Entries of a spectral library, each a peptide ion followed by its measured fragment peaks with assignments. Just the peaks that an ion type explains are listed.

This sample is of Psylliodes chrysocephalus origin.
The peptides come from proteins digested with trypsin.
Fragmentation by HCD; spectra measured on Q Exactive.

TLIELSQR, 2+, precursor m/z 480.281
74.060 7 "a1"
84.045 8 "E-H2O immonium"
86.097 95 "L/I immonium"
101.071 9 "Q immonium"
102.055 10 "E immonium"
175.119 13 "y1"
187.144 100 "a2"
197.129 7 "b2-H2O"
215.139 52 "b2"
390.209 10 "y3"
503.294 25 "y4"
632.337 37 "y5"
745.420 47 "y6"
How sure: 0.98

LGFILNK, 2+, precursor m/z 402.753
84.081 6 "K-NH3 immonium"
86.097 100 "L/I immonium"
120.081 30 "F immonium"
129.102 12 "y1-H2O"
130.087 4 "y1-NH3"
143.118 10 "a2"
147.113 8 "y1"
171.113 13 "b2"
177.102 2 "internal-GF-CO"
199.180 2 "internal-IL-CO"
205.097 2 "internal-GF"
227.175 2 "internal-IL"
228.135 1 "internal-LN"
244.130 2 "y2-NH3"
244.166 3 "y4++"
261.156 14 "y2"
317.700 2 "y5++"
318.180 10 "b3"
341.218 12 "internal-ILN"
374.239 15 "y3"
431.265 2 "b4"
487.324 6 "y4"
634.394 5 "y5"
691.412 10 "y6"
How sure: 0.99

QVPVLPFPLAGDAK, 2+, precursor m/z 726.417
120.081 9 "F immonium"
129.103 8 "y1-H2O"
130.086 6 "y1-NH3"
147.113 12 "y1"
200.139 76 "a2"
210.124 22 "b2-H2O"
211.107 5 "b2-NH3"
218.150 6 "y2"
228.134 29 "b2"
308.161 8 "b3-NH3"
310.212 35 "internal-PVL"
390.199 4 "y4"
407.225 12 "b4-NH3"
454.231 5 "internal-PLAGD"
458.249 8 "y9++"
461.232 6 "y5"
514.792 12 "y10++"
526.303 4 "internal-PFPLA"
612.852 11 "y12++"
671.372 35 "y7"
915.495 100 "y9"
1028.577 21 "y10"
1224.698 53 "y12"
How sure: 0.99

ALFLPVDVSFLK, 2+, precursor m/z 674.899
120.081 87 "F immonium"
129.102 6 "y1-H2O"
147.113 7 "y1"
157.134 32 "a2"
169.133 9 "internal-PV-CO"
185.129 54 "b2"
187.109 7 "internal-VS"
197.128 8 "internal-PV"
233.165 24 "internal-LF-CO"
235.106 4 "internal-SF"
261.160 15 "internal-LF"
312.156 12 "internal-PVD"
332.197 87 "b3"
407.264 5 "y3"
411.223 7 "internal-PVDV"
445.279 4 "b4"
452.760 35 "y8++"
494.297 11 "y4"
498.256 7 "internal-PVDVS"
593.367 10 "y5"
645.325 5 "internal-PVDVSF"
708.393 12 "y6"
807.464 5 "y7"
904.514 100 "y8"
1017.601 12 "y9"
1164.662 13 "y10"
How sure: 0.99

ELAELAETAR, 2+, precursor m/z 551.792
84.045 7 "E-H2O immonium"
86.097 100 "L/I immonium"
102.055 23 "a1"
175.120 31 "y1"
215.139 78 "a2"
225.123 14 "b2-H2O"
243.134 33 "b2"
296.160 20 "b3-H2O"
314.170 20 "b3"
347.204 16 "y3"
425.204 16 "b4-H2O"
476.246 25 "y4"
547.283 70 "y5"
660.368 55 "y6"
789.409 31 "y7"
860.448 48 "y8"
How sure: 0.99